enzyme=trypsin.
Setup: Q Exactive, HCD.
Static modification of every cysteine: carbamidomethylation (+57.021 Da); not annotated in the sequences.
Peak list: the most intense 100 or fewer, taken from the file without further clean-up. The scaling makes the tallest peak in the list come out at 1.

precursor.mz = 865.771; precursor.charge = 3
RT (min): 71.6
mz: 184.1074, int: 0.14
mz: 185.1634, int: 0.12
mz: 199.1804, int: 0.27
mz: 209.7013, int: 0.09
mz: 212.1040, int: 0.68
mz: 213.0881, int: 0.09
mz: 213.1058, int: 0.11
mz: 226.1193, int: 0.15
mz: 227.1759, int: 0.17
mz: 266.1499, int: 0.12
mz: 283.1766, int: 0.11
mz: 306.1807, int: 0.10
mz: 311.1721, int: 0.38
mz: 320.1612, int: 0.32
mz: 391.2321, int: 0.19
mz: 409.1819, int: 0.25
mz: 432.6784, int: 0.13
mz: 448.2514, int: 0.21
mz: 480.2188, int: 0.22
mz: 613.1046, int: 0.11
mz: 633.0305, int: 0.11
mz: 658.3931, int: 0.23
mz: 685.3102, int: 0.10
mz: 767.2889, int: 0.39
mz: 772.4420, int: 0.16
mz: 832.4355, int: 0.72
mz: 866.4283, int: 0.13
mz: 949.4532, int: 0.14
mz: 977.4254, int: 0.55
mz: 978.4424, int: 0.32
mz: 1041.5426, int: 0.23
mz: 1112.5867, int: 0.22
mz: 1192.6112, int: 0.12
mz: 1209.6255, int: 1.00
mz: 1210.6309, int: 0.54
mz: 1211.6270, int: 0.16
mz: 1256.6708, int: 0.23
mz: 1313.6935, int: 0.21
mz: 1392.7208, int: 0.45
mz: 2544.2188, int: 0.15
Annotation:
* 391.2321 = y3 +PFK
* 448.2514 = y4 +G
* 658.3931 = y6 +PL
* 772.4420 = y7 +N
* 1041.5426 = y10 +GPD
* 1112.5867 = y11 +A
* 1209.6255 = y12 +P
* 409.1819 = b4
* 480.2188 = b5 +A
* 767.2889 = b8 +DGD
* 432.6784 = b9^2 +P
* 977.4254 = b10 +L
* 1192.6112 = y12-NH3
* 685.3102 = b14-NH3^2
* 184.1074 = int. PN-CO
* 212.1040 = int. PN
* 213.0881 = int. DP
* 226.1193 = int. PAG
* 311.1721 = int. PNV
* 213.1058 = int. PN 13C
* 1210.6309 = y12 13C
* 1211.6270 = y12 13C2
Best match: AEHAADGDPLPNVVPAGPDNPLGPFK [90%]
Formula: C116H175N31O37
Calculated monoisotopic mass: 2594.2765 Da
Bonds covered: 12 of 25
Measured neutral mass: 2594.291 Da
Stretches of unproven order: A1-A4, D6-D8, P11-V14, G17-D19, P21-L22, P24-K26